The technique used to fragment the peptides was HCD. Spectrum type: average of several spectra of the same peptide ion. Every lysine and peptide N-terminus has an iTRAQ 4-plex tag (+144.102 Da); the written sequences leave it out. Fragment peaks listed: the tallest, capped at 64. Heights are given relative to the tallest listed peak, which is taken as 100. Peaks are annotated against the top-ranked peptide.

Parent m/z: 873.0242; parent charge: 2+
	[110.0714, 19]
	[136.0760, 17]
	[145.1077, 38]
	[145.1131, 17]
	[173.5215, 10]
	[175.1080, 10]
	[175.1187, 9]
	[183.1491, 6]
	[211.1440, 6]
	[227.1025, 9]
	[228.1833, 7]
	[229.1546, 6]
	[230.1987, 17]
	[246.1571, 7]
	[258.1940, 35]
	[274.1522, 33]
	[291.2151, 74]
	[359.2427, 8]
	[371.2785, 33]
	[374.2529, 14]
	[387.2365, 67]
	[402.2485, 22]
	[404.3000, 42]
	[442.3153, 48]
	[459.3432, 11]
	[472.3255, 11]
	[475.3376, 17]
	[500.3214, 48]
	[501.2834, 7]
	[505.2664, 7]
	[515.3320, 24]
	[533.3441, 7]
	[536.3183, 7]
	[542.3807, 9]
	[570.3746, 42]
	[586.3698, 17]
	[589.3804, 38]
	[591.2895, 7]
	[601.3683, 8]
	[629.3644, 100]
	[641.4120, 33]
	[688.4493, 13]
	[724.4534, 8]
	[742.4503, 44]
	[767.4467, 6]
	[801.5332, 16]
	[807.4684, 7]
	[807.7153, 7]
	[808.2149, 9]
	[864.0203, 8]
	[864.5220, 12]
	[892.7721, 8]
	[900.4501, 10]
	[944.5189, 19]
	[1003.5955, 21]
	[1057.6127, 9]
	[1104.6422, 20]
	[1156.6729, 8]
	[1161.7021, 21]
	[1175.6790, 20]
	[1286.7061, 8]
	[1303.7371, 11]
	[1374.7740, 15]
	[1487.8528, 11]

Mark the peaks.
291.2151 is y1 | 404.3000 is y2 | 475.3376 is y3 | 589.3804 is y4 | 688.4493 is y5 | 801.5332 is y6 | 1003.5955 is y8 | 1104.6422 is y9 | 1175.6790 is y10 | 1303.7371 is y11 | 1374.7740 is y12 | 1487.8528 is y13 | 258.1940 is b1 | 371.2785 is b2 | 442.3153 is b3 | 570.3746 is b4 | 641.4120 is b5 | 944.5189 is b8 | 1057.6127 is b9 | 1156.6729 is b10 | 1286.7061 is y11-17 | 724.4534 is b6-18 | 230.1987 is a1 | 542.3807 is a4 | 864.0203 is prec-18^2 | 145.1077 is tag ion | 864.5220 is prec-18^2 M+1

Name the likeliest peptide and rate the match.
ILAQATSDLVNAIK
Confidence: very strong, 99%

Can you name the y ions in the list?
y1, y2, y3, y4, y5, y6, y8, y9, y10, y11, y12 and y13.